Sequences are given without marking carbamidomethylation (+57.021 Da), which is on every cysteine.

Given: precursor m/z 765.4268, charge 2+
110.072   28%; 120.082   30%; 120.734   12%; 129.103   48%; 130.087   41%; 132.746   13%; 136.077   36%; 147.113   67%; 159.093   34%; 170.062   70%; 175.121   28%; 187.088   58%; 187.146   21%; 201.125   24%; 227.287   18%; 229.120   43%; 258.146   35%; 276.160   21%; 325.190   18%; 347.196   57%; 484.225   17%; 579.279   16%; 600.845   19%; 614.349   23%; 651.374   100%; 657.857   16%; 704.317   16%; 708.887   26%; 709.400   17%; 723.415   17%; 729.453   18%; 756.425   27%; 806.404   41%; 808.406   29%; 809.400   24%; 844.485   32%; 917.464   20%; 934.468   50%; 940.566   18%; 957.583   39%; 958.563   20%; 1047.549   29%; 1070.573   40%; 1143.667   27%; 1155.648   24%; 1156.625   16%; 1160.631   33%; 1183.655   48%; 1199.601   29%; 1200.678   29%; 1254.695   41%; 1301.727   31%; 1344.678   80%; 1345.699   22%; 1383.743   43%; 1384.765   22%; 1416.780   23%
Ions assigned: y1-H2O (129.103), y1-NH3 (130.087), y1 (147.113), imm(W) (159.093), a2 (201.125), b2 (229.120), y2-H2O (258.146), y2 (276.160), y3 (347.196), y10 2+ (600.845), y11 2+ (651.374), y12 2+ (708.887), y6 (729.453), parent-H2O 2+ (756.425), y7 (844.485), y8-NH3 (940.566), y8 (957.583), b9 (1070.573), y9 (1143.667), b10 (1183.655), y10 (1200.678), b11 (1254.695), y11 (1301.727), b12 (1383.743), y12 (1416.780)
Peptide matches:
1) IDTGWLDRLIAEK, secure
Modifications: none
Formula: C69H112N18O21
Intensity explained: 51%
Bonds covered: 11 of 12
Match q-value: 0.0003
From protein: Acetyl-CoA carboxylase 1 (ACACA, Q13085)
Position in protein: 608-620
Organism: Homo sapiens
Order not fixed by the main ion series: R8-L9

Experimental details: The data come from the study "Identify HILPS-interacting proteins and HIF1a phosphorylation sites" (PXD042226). Sample origin: Homo sapiens. Experimental condition: material: RNA pull-down eluate; treatment: bait: biotinylated antisense HILPS RNA (control). Proteolytic enzyme: trypsin. Instrument: Q Exactive, HCD.